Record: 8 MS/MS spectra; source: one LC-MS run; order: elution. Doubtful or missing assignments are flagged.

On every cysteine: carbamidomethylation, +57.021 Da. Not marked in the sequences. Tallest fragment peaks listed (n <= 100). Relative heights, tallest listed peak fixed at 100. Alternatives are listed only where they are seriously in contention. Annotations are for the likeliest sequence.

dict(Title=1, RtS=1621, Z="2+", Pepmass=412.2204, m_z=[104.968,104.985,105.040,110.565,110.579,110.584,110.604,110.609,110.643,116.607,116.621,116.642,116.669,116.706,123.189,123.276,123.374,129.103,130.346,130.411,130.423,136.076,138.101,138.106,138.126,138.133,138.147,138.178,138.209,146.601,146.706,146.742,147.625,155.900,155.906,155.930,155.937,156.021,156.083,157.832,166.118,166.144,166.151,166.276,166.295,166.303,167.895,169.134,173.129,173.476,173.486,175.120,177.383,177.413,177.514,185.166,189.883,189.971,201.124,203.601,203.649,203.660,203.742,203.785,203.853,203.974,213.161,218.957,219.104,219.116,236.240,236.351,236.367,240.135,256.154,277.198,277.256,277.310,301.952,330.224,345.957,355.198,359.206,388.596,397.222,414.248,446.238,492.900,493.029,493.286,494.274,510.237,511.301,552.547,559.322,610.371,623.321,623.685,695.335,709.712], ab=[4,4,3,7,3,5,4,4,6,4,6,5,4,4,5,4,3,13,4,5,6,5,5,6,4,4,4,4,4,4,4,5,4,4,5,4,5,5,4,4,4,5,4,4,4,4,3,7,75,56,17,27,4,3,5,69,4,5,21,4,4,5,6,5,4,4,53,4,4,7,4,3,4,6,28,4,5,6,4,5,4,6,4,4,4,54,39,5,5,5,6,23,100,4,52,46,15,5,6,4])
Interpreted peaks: no ion series assigned
Proposed peptide: none found

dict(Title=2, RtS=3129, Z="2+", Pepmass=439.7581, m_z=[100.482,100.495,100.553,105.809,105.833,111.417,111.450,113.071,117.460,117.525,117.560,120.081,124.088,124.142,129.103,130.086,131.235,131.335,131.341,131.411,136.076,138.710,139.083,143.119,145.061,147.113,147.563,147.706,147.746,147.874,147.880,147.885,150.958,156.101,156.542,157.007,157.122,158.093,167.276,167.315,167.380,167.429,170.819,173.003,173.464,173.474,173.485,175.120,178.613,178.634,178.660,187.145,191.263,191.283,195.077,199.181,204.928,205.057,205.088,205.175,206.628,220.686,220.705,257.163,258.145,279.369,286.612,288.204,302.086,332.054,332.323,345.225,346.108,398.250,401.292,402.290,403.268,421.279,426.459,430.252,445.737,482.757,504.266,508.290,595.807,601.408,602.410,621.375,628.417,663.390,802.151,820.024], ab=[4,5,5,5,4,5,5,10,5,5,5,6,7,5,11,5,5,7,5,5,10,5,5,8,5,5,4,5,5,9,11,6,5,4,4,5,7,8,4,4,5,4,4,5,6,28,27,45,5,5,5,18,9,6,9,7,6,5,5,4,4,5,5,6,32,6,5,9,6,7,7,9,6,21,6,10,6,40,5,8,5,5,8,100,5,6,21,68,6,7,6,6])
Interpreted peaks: 175.120 = y1 +R | 345.225 = y3 +AV | 508.290 = y4 +Y | 621.375 = y5 +I | 145.061 = b2 +SG | 258.145 = b3 +L | 158.093 = y1-NH3 | 257.163 = y2-NH3 | 136.076 = imm Y
Proposed peptide: SGLIYAVR - fair

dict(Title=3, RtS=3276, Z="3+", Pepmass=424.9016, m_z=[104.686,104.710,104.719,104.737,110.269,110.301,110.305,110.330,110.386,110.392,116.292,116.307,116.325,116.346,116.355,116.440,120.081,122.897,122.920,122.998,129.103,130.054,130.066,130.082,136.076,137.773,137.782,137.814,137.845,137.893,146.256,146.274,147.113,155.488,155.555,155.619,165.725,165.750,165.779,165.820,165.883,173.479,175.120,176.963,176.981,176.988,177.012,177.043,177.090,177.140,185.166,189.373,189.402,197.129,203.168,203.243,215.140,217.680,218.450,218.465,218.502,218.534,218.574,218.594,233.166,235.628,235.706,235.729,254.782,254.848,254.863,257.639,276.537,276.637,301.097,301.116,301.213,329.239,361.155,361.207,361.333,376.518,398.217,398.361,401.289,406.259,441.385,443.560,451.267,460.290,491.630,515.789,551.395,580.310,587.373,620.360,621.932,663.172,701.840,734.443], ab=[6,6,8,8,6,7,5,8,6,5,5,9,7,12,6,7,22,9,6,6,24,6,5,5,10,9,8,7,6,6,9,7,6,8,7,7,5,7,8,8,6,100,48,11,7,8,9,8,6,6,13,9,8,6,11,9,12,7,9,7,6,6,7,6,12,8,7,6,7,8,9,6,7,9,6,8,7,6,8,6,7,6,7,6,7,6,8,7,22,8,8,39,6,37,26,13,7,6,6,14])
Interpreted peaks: 175.120 = y1 +R | 460.290 = y4 +TLA | 451.267 = y8^2+ | 515.789 = y9^2+ +E | 580.310 = y10^2+ +E | 215.140 = a2
Proposed peptide: LEEGRIDTLAR - good
Modified residues: none | Molecular formula: C53H93N17O19 | Backbone bonds with an ion: 5 of 10 | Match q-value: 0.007 | Order taken from the database: G4-D7, T8-A10

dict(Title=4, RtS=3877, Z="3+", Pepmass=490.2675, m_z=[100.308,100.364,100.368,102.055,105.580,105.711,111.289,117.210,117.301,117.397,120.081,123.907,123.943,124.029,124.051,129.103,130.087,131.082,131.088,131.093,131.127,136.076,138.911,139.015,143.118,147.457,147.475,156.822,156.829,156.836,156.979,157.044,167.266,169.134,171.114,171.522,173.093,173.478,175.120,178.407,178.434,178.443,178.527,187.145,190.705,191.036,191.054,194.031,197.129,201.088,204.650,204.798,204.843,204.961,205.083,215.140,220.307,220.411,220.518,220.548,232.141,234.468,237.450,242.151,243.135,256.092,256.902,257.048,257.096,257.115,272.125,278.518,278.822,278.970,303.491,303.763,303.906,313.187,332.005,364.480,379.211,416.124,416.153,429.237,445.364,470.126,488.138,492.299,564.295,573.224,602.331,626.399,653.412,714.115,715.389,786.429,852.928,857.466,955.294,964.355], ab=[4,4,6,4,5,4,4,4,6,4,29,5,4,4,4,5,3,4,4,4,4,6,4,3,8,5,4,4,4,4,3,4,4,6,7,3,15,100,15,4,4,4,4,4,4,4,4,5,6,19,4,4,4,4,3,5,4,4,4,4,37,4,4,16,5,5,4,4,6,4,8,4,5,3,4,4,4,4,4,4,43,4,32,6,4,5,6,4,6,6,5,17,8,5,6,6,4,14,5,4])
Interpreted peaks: 715.389 = y7 | 786.429 = y8 +A | 857.466 = y9 +A | 429.237 = y9^2+ | 201.088 = b2 +AE | 272.125 = b3 +A | 129.103 = y1-H2O | 130.087 = y1-NH3 | 173.093 = a2 | 102.055 = imm E | 120.081 = imm F
Proposed peptide: AEAVAAVAAFHGAGVK - fair

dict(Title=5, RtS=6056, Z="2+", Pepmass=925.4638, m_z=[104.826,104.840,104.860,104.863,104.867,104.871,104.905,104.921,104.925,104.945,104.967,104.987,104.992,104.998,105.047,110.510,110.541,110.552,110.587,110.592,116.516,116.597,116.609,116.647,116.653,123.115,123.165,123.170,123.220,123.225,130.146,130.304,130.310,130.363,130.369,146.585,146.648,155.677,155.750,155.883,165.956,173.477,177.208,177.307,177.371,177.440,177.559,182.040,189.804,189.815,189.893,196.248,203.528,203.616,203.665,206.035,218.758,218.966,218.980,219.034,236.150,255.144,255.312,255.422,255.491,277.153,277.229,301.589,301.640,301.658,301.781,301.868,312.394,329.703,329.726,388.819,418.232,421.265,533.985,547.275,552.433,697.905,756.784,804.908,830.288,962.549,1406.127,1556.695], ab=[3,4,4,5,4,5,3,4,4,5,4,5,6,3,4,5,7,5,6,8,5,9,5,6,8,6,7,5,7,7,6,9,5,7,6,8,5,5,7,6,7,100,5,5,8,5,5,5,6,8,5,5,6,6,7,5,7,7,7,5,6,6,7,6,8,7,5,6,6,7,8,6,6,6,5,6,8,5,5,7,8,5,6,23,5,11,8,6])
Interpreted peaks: 418.232 = y4 | 547.275 = y5 +E
Proposed peptide: IEWYQEVLELEPSSK - tentative

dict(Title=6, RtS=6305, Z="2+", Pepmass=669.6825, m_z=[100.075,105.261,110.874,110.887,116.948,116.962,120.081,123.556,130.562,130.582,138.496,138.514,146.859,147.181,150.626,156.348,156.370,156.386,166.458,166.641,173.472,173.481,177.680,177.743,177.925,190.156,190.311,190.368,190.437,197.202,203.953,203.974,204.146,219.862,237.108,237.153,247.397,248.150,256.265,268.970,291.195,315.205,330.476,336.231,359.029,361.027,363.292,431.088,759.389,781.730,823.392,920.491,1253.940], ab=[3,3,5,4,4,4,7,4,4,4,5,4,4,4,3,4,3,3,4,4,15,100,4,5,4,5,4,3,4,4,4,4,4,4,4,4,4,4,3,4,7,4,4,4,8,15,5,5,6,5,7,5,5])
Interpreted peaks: no ion series assigned
Proposed peptide: unknown

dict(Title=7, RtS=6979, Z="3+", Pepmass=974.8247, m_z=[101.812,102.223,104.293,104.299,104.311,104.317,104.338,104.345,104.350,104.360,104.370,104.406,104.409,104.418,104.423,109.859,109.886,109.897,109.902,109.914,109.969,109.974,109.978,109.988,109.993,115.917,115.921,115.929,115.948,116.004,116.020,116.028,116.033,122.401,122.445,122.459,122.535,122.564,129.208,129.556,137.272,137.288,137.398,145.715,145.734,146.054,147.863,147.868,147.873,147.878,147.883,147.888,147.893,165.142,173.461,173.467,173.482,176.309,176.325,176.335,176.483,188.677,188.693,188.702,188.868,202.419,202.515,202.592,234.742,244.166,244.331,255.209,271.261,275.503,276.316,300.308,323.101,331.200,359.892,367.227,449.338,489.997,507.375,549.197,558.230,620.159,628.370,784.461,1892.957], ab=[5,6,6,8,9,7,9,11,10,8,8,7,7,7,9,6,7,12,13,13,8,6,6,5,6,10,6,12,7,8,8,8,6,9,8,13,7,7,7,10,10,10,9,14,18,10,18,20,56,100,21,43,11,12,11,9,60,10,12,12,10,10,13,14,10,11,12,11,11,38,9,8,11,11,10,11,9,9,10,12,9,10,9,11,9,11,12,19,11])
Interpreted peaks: no ion series assigned
Proposed peptide: no reliable match

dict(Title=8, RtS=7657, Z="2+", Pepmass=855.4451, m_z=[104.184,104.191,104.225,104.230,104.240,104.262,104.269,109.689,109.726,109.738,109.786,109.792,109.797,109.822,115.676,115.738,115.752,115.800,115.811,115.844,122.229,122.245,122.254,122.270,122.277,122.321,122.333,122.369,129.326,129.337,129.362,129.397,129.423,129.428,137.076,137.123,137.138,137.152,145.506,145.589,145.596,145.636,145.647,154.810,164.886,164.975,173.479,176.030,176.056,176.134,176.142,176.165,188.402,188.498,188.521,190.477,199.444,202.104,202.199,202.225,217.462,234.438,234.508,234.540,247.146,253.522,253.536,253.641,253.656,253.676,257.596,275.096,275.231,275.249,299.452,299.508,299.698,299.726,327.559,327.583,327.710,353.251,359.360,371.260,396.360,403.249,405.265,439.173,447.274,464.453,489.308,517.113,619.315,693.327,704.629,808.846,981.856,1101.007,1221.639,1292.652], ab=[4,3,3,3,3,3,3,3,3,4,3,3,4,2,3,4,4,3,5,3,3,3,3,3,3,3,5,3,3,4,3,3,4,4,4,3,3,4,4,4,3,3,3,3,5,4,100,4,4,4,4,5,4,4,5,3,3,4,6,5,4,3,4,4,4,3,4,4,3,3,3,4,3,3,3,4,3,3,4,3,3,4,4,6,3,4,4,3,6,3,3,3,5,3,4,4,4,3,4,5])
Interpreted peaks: no ion series assigned
Proposed peptide: no peptide assigned

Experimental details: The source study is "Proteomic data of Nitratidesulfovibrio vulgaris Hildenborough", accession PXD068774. In terms of species, the sample is from Nitratidesulfovibrio vulgaris str. Hildenborough. The study examines how the sulfonamide antibiotic sulfamethoxazole (SMX) affects the physiology and proteome of the sulfate-reducing bacterium Nitratidesulfovibrio vulgaris Hildenborough, which transforms SMX anaerobically. Triplicate cultures grown on hydrogen plus acetate with sulfate, with or without 100 µM SMX, and SMX cultures grown with lactate and sulfate were harvested in stationary phase for label-free shotgun proteomics. Protease used: trypsin. Spectra were acquired by HCD fragmentation; the instrument was Orbitrap Fusion.